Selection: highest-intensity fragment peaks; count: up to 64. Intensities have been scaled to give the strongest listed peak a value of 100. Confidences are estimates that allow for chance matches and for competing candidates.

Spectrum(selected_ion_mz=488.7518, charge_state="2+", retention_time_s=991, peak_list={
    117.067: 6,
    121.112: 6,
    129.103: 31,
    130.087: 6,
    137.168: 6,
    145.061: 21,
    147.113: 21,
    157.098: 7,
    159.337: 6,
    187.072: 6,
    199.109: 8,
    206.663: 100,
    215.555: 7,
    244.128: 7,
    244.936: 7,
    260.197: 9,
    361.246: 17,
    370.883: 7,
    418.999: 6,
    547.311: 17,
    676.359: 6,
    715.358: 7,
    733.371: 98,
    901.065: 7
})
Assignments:
y1: 147.113
y2: 260.197
y3: 361.246
y5: 547.311
y6: 676.359
y7: 733.371
b2: 145.061
b3: 244.128
y1-H2O: 129.103
y1-NH3: 130.087
y7-H2O: 715.358
a2: 117.067
int. GV: 157.098
int. GE: 187.072
Matches:
  SGVGEGETLK [0.99]
PTMs: none
Elemental formula: C40H69N11O17
Calculated monoisotopic mass: 975.4873 Da
Precursor mass error: +1.8 ppm
Share of listed intensity explained: 62%
Bond coverage: 7 of 9
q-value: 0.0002
From protein: S-layer protein (PFDSM3638_07005, A0A5C0XQN4)
Organism: Pyrococcus furiosus
Neutral mass: 975.489 Da
Residues whose order the peaks leave open: S1-G2, G6-E7

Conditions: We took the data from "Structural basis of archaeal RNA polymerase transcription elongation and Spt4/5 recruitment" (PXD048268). Sample organism: Pyrococcus furiosus. Conditions of this sample: strain: HisOnly; material: His-tag affinity eluate from cell lysate; genotype: plasmid expressing 6xHis-tag only; treatment: pulldown bait: His-tag only (control); time: 12 hours growth; medium: half-strength SME with yeast extract, peptone, pyruvate; setting: 95 °C, anaerobic. The protease used was trypsin. For these measurements the instrument was Q Exactive HF.